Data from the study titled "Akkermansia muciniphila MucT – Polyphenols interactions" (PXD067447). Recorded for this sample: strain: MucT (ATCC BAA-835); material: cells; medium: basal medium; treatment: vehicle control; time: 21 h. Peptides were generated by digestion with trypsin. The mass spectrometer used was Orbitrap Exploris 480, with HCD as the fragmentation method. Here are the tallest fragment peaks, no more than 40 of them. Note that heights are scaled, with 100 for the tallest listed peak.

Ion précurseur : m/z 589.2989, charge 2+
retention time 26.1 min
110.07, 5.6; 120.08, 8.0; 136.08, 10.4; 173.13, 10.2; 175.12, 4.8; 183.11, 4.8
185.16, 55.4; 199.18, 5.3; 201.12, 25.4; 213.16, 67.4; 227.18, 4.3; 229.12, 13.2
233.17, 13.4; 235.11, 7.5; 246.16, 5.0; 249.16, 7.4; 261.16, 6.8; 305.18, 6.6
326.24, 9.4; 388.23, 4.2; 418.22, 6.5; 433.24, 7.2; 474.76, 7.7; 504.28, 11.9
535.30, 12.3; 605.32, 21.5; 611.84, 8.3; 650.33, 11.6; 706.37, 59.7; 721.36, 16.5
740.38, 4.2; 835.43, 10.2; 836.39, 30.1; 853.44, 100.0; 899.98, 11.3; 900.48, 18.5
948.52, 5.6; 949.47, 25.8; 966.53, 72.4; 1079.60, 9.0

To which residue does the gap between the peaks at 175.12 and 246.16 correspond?
The spacing comes out at 71.04. That corresponds to alanine (A), residue mass 71.04.

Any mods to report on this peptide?
The answer is no.

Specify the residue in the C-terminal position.
R (arginine).

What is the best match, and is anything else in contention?
EVLDADFAAAR 0.99

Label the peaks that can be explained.
- F immonium, 120.08
- y1, 175.12
- a2, 201.12
- b2, 229.12
- y2, 246.16
- y4, 388.23
- y5, 535.30
- y6, 650.33
- y7, 721.36
- y8, 836.39
- y9, 949.47
Probably co-isolated: VLIFTTAQSAK/2 at m/z 589.84, with b2 213.16, y3 305.18, b3 326.24, y4 433.24, y5 504.28, y6 605.32, y7 706.37, y8 853.44, y9 966.53